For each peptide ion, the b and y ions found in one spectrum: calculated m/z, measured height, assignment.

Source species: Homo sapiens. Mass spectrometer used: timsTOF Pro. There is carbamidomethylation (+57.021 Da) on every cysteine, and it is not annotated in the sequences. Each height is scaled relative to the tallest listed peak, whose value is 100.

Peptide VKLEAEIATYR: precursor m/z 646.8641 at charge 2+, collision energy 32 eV
```text
338.182, 21 "y2"
341.255, 52 "b3"
439.230, 19 "y3"
470.297, 20 "b4"
510.267, 68 "y4"
541.334, 18 "b5"
623.351, 32 "y5"
670.377, 42 "b6"
752.394, 32 "y6"
783.461, 36 "b7"
823.431, 49 "y7"
952.473, 55 "y8"
1065.557, 100 "y9"
1193.652, 13 "y10"
```

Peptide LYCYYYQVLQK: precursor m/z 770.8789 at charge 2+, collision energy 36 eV
```text
275.171, 35 "y2"
277.155, 72 "b2"
388.255, 90 "y3"
437.185, 12 "b3"
487.324, 100 "y4"
600.249, 99 "b4"
615.382, 73 "y5"
763.312, 57 "b5"
778.446, 60 "y6"
926.375, 41 "b6"
941.509, 93 "y7"
1104.572, 51 "y8"
1153.502, 46 "b8"
1264.603, 72 "y9"
1266.586, 83 "b9"
```

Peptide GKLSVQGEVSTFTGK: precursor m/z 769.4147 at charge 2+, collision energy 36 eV
```text
386.240, 65 "b4"
485.308, 65 "b5"
640.330, 15 "y6"
739.398, 100 "y7"
925.463, 69 "y9"
1053.521, 65 "y10"
1152.589, 52 "y11"
1239.622, 37 "y12"
1334.695, 81 "b13"
1352.706, 15 "y13"
1391.717, 32 "b14"
```

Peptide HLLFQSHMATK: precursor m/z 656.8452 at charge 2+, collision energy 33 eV
```text
248.160, 19 "y2"
251.150, 100 "b2"
364.234, 63 "b3"
450.238, 38 "y4"
511.303, 53 "b4"
587.297, 62 "y5"
639.361, 87 "b5"
674.329, 35 "y6"
863.452, 63 "b7"
949.456, 78 "y8"
1062.540, 40 "y9"
1175.624, 13 "y10"
```

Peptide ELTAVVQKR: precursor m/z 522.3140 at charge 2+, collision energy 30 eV
```text
303.214, 12 "y2"
344.182, 7 "b3"
415.219, 40 "b4"
431.272, 19 "y3"
514.287, 8 "b5"
530.341, 100 "y4"
629.409, 46 "y5"
700.446, 61 "y6"
741.414, 12 "b7"
801.494, 71 "y7"
914.578, 8 "y8"
```

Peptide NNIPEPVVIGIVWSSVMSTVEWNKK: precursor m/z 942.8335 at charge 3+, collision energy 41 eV
```text
229.093, 43 "b2"
342.177, 38 "b3"
389.251, 5 "y3"
561.784, 12 "y9++"
568.273, 25 "b5"
575.330, 20 "y4"
704.373, 40 "y5"
803.441, 35 "y6"
925.977, 32 "y16++"
1032.053, 18 "y18++"
1122.561, 19 "y9"
1130.114, 25 "y20++"
1243.162, 100 "y22++"
1299.704, 36 "y23++"
1395.694, 20 "y12"
1680.841, 10 "y14"
```

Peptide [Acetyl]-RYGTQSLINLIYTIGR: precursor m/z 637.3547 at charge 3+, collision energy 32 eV
```text
305.171, 68 "y5++"
361.713, 71 "y6++"
481.259, 19 "b8++"
538.280, 7 "b9++"
594.822, 32 "b10++"
609.336, 100 "y5"
651.364, 31 "b11++"
722.420, 48 "y6"
835.504, 33 "y7"
1075.553, 29 "b9"
1188.637, 32 "b10"
1301.721, 14 "b11"
```

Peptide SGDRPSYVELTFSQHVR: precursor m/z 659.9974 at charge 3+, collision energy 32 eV
```text
313.672, 30 "y5++"
387.206, 45 "y6++"
411.246, 49 "y3"
416.189, 15 "b4"
431.706, 41 "b8++"
494.272, 51 "y8++"
496.228, 25 "b9++"
539.305, 33 "y4"
552.770, 21 "b10++"
558.793, 49 "y9++"
600.274, 34 "b6"
603.293, 41 "b11++"
608.328, 49 "y10++"
626.337, 39 "y5"
733.375, 48 "y12++"
763.337, 100 "b7"
773.405, 49 "y6"
862.405, 14 "b8"
874.453, 20 "y7"
987.537, 8 "y8"
991.448, 53 "b9"
1104.532, 39 "b10"
1116.580, 23 "y9"
1205.580, 17 "b11"
1215.648, 17 "y10"
1352.648, 33 "b12"
1567.739, 32 "b14"
```

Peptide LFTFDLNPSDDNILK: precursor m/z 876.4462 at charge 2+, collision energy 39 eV
```text
261.160, 36 "b2"
362.207, 49 "b3"
487.324, 8 "y4"
509.276, 30 "b4"
602.351, 9 "y5"
624.303, 45 "b5"
737.387, 25 "b6"
804.410, 7 "y7"
851.430, 23 "b7"
901.463, 100 "y8"
1015.505, 26 "y9"
1128.589, 60 "y10"
1243.616, 52 "y11"
1390.685, 47 "y12"
1491.733, 21 "y13"
1492.695, 9 "b13"
```

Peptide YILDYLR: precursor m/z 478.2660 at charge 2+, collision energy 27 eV
```text
277.155, 14 "b2"
288.203, 12 "y2"
451.266, 24 "y3"
505.266, 12 "b4"
566.293, 28 "y4"
679.377, 100 "y5"
781.413, 10 "b6"
792.461, 34 "y6"
```

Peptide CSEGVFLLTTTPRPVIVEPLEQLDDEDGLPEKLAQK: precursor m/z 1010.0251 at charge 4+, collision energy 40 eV
```text
248.070, 44 "b2"
275.171, 47 "y2"
377.113, 39 "b3"
407.245, 53 "y7++"
434.134, 100 "b4"
533.202, 62 "b5"
587.388, 55 "y5"
671.846, 36 "y12++"
680.271, 55 "b6"
716.430, 89 "y6"
729.360, 92 "y13++"
793.355, 60 "b7"
813.483, 9 "y7"
906.439, 52 "b8"
914.452, 26 "y16++"
983.588, 43 "y9"
1019.521, 11 "y18++"
1098.615, 42 "y10"
1108.534, 50 "b10"
1227.658, 71 "y11"
1342.685, 33 "y12"
1457.712, 9 "y13"
1527.752, 9 "b27++"
1570.796, 23 "y14"
```

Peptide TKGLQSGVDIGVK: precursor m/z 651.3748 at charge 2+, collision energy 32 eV
```text
230.150, 77 "b2"
246.181, 41 "y2"
287.171, 40 "b3"
303.203, 61 "y3"
400.255, 41 "b4"
416.287, 60 "y4"
528.314, 23 "b5"
531.314, 53 "y5"
687.404, 88 "y7"
774.436, 47 "y8"
886.463, 59 "b9"
902.494, 49 "y9"
1015.578, 34 "y10"
1072.600, 100 "y11"
1155.637, 56 "b12"
```

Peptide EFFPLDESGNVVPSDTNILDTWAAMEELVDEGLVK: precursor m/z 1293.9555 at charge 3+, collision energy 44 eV
```text
416.287, 27 "y4"
545.329, 68 "y5"
660.356, 100 "y6"
749.350, 27 "b6"
759.425, 16 "y7"
872.509, 39 "y8"
965.425, 44 "b8"
1001.551, 45 "y9"
1130.594, 43 "y10"
1235.558, 51 "b11"
1261.634, 12 "y11"
1273.620, 70 "y23++"
1323.154, 29 "y24++"
1332.672, 52 "y12"
1334.626, 14 "b12"
1403.709, 65 "y13"
1458.221, 45 "y27++"
1518.711, 31 "b14"
1589.788, 57 "y14"
1633.738, 14 "b15"
```